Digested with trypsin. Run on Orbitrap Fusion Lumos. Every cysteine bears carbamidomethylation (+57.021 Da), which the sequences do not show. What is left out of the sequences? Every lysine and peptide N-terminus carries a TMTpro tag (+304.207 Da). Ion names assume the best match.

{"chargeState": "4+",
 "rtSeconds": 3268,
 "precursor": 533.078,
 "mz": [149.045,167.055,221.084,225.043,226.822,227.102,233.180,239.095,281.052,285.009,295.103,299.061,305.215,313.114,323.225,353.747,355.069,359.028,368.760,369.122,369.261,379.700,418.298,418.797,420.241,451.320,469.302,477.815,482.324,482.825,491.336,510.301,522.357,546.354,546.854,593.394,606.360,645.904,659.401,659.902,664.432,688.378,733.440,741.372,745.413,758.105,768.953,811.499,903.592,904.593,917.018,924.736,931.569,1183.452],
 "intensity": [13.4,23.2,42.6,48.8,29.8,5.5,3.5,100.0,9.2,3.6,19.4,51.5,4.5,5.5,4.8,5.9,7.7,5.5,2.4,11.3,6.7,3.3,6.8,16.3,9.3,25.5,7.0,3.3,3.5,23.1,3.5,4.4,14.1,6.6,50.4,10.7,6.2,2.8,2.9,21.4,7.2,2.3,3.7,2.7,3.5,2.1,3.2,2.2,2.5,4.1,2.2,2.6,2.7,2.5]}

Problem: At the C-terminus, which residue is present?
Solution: The residue is lysine (K).

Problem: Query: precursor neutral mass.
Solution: Taking the proton mass 1.00728 off the m/z and then multiplying by 4 gives 2128.283 Da.

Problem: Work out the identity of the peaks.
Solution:
305.215  cleaved tag
369.261  b1++
418.797  b2++
451.320  y1
482.825  b3++
510.301  y7-H2O++
522.357  y2
546.854  b4++
593.394  y3
659.902  b6++
664.432  y4
688.378  y10-NH3++
733.440  b7++
768.953  b8++
811.499  y5

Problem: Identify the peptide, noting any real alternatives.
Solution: KVQQPEFAAAK
Posterior probability: 99%
Other contenders: none close